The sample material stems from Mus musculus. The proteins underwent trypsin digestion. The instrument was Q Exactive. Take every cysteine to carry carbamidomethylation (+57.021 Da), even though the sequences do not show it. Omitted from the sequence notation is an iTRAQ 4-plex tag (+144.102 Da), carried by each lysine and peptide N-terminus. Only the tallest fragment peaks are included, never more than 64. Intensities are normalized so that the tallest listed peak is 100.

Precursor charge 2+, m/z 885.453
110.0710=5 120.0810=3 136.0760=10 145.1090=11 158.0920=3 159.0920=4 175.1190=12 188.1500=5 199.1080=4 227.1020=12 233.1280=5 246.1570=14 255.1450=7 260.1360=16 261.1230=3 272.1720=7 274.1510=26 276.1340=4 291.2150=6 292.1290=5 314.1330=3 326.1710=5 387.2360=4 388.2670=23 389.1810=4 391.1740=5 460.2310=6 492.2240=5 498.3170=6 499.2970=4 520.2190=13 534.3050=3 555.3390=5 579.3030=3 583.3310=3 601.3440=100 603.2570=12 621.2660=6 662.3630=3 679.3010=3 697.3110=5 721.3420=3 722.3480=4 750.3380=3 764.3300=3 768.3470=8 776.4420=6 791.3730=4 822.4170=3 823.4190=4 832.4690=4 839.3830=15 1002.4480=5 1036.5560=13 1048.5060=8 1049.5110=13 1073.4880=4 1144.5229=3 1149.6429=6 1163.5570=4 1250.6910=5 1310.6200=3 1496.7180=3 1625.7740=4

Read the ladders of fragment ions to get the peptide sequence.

The precursor m/z of 885.453 at charge 2+ translates to a neutral mass of 1768.891 Da.

y series, read from the C-terminus, starting from water plus a proton (19.018):
y1 175.1190: +156.1012 = R
y2 272.1720: +97.0530 = P
y4 499.2970: +227.1250 = a gap (could be A + R, or L/I + N, or Q + V, in either order)
y5 662.3630: +163.0660 = Y
y7 832.4690: +170.1060 = a gap (could be A + V, or G + L/I, in either order)
y9 1036.5560: +204.0870 = a gap (could be F + G, in either order)
y10 1149.6429: +113.0869 = L/I
y11 1250.6910: +101.0481 = T
Beyond the last y ion, up to the whole peptide (MH+): 519.21 = an open gap

From the N-terminus, the b series, with one proton (1.007) as its origin:
b1 260.1360: +259.1287 = D with the terminal +144.10
b2 391.1740: +131.0380 = M
b3 520.2190: +129.0450 = E
b4 621.2660: +101.0470 = T
b6 791.3730: +170.1070 = a gap (could be A + V, or G + L/I, in either order)

Given the precursor mass, the b ion at 791.3730 and the y ion at 1036.5560 break bonds that are 57.02 apart: G
Given the precursor mass, the b ion at 791.3730 and the y ion at 832.4690 break bonds that are 147.06 apart: F

These singly charged ions give only part of the sequence: DMETLGF[170.1060 Da]Y[227.1250 Da]PR. L = Leu or Ile.

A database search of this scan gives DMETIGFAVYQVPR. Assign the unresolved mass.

The gap of 170.1060 is AV, calculated 170.106.
The gap of 227.1250 is QV, calculated 227.127.
Calculated mass 1768.894 Da; observed 1768.891 Da.

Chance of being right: 99%
Matched peaks: 120.0810 is imm. F, 136.0760 is imm. Y, 145.1090 is cleaved tag, 158.0920 is y1-NH3, 175.1190 is y1, 255.1450 is y2-NH3, 260.1360 is b1, 272.1720 is y2, 276.1340 is GFA internal, 391.1740 is b2, 492.2240 is a3, 499.2970 is y4, 520.2190 is b3, 603.2570 is b4-H2O, 621.2660 is b4, 662.3630 is y5, 791.3730 is b6, 832.4690 is y7, 1036.5560 is y9, 1149.6429 is y10, 1250.6910 is y11